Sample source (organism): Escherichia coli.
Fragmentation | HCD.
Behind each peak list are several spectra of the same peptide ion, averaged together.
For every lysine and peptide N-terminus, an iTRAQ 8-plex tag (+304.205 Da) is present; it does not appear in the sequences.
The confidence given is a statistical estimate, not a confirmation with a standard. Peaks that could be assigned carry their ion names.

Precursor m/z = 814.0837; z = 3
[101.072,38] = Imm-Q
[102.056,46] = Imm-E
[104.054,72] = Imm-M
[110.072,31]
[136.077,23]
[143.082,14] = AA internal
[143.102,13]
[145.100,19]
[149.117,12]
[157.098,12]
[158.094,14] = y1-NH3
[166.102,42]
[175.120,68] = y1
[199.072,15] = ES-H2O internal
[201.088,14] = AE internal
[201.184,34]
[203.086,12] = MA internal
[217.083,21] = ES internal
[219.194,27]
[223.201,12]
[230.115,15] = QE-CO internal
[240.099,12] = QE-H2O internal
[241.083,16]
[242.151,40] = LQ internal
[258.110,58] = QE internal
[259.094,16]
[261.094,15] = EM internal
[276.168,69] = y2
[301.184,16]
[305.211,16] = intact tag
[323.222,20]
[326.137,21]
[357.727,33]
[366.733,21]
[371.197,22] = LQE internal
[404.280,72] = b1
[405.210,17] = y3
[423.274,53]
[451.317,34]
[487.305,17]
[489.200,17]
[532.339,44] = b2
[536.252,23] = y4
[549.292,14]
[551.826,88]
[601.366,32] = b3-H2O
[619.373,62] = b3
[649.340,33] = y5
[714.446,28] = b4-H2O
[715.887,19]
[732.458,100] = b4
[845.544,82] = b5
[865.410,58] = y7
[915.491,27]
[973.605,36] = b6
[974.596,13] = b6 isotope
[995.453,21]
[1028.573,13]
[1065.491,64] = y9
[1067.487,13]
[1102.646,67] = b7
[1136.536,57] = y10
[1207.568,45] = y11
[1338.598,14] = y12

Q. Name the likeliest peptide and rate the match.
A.
1. VQSILQEMAAAESEIMETR, 99%

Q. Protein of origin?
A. Uncharacterized HTH-type transcriptional regulator YafC (yafC, P30864), residues 70 to 88.

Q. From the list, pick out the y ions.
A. y1, y2, y3, y4, y5, y7, y9, y10, y11 and y12.

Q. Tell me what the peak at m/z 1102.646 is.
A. The ion b7 accounts for m/z 1102.646: the first 7 residues (VQSILQE), charge 1+.